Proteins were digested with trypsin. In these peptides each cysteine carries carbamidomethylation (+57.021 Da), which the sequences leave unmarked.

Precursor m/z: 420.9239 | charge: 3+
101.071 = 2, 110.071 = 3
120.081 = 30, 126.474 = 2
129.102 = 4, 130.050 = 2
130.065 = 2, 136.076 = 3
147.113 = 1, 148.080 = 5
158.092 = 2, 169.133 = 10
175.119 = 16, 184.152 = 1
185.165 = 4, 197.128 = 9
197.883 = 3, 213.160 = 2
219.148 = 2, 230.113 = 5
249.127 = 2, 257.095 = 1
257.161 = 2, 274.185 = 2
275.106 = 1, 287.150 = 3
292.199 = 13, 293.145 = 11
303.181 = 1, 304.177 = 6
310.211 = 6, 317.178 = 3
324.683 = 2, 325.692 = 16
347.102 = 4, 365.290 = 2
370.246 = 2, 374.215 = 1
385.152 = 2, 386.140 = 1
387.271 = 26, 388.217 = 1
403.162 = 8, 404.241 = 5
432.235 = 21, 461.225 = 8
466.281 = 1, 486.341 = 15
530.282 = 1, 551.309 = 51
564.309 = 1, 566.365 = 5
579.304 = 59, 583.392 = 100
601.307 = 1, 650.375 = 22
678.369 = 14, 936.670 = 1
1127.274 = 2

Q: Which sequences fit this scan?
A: FRQFVPVLVR, probability 99%

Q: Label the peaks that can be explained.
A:
583.392: y5
579.304: b4
551.309: a4
120.081: F immonium
387.271: y3
650.375: a5
432.235: b3
175.119: y1
486.341: y4
678.369: b5
292.199: y5++
169.133: VP-CO internal
197.128: VP internal
310.211: PVL internal
304.177: b2
566.365: y5-NH3
404.241: a3
185.165: VL-CO internal
287.150: b2-NH3
370.246: y3-NH3
274.185: y2
257.161: y2-NH3
213.160: VL internal
101.071: Q immonium
158.092: y1-NH3
388.217: b6++

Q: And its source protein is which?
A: AP-1 complex subunit gamma (SMACR_04465, A0A8S8ZWY4), residues 217 to 226.

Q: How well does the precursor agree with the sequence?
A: Theoretical m/z = 420.9240, thus error = -0.3 ppm.

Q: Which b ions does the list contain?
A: b2, b3, b4, b5 and b6.

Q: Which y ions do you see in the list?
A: y1, y2, y3, y4 and y5.